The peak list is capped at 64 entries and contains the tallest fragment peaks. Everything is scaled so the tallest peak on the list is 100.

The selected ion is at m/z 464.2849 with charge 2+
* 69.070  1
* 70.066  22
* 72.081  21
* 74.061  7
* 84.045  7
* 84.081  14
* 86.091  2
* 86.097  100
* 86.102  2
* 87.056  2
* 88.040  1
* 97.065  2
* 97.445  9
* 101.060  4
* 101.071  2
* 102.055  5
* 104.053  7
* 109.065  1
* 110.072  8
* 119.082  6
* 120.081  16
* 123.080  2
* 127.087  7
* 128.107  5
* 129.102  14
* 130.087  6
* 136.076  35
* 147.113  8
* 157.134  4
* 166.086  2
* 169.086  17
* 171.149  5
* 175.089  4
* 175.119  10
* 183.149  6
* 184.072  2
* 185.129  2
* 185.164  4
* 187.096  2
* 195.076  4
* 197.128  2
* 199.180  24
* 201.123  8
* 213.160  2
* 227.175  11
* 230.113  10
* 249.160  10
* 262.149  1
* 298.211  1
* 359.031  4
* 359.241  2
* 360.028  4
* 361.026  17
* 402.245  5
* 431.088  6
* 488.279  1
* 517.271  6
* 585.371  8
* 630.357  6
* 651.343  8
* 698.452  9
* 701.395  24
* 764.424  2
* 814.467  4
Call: LLAIDNIR - 99%
Modifications: none; Calculated monoisotopic mass: 926.5549 Da; Intensity explained: 35%; Backbone bonds with an ion: 6 of 7; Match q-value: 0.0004; Residues whose order the peaks leave open: N6-I7
Peak identities: immonium L/I (86.097), y6 (701.395), a2 (199.180), b2 (227.175), y1 (175.119), y5 (630.357), y4 (517.271), y3 (402.245), y7 (814.467), immonium N (87.056), immonium D (88.040), b3 (298.211)

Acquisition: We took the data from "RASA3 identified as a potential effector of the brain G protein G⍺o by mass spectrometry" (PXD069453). Sample source (organism): Mus musculus. Recorded for this sample: material: whole brain lysate immunoprecipitate; treatment: anti-Gαo IP, GDP; dose: 100 µM nucleotide; extract: gel plug in-gel tryptic digest. Peptides were generated by digestion with trypsin. Fragmentation: HCD; instrument: Q Exactive Plus.